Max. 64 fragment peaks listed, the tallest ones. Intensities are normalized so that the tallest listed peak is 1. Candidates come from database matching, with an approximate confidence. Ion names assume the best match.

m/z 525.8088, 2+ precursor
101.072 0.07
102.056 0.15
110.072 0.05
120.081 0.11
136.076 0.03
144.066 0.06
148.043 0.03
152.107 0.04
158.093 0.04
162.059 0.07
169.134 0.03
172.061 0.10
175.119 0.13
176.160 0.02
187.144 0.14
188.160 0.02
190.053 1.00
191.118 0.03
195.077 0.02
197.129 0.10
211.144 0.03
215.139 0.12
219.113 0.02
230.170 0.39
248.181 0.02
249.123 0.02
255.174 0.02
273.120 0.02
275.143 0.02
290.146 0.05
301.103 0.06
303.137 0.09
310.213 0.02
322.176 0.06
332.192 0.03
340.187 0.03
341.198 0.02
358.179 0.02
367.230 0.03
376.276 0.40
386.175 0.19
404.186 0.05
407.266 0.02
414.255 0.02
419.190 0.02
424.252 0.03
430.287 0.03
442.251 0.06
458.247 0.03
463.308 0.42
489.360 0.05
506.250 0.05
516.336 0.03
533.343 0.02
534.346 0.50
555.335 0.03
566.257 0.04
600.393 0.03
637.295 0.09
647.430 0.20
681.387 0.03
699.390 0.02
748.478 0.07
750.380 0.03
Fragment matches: {"b1": 190.053, "y3": 534.346, "y2": 463.308, "y1": 376.276, "tag ion": 230.170, "y4": 647.430, "b3-H2O": 386.175, "internal-LT-CO": 187.144, "internal-LT": 215.139, "internal-LT-H2O": 197.129, "b2": 303.137, "y5": 748.478, "a1": 162.059, "b3": 404.186, "b3-CH4SO": 340.187, "y3-H2O": 516.336, "a2": 275.143}
Top candidate: [+42.0106]-M[+15.9949]LTLASK[+229.1629] - confident
Modified residues: acetylation on the N-terminus, oxidation on M1 and a TMT 6/10/11-plex tag on K7
Calculated monoisotopic mass: 1049.5994 Da
Explained intensity: 66%

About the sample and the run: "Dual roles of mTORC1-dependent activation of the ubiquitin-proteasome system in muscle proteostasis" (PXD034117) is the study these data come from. Sample organism: Mus musculus. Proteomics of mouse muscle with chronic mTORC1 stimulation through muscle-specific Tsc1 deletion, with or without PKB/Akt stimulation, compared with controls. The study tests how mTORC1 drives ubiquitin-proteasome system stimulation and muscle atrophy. Proteolysis: trypsin. Measurements were performed with Q Exactive HF as the instrument.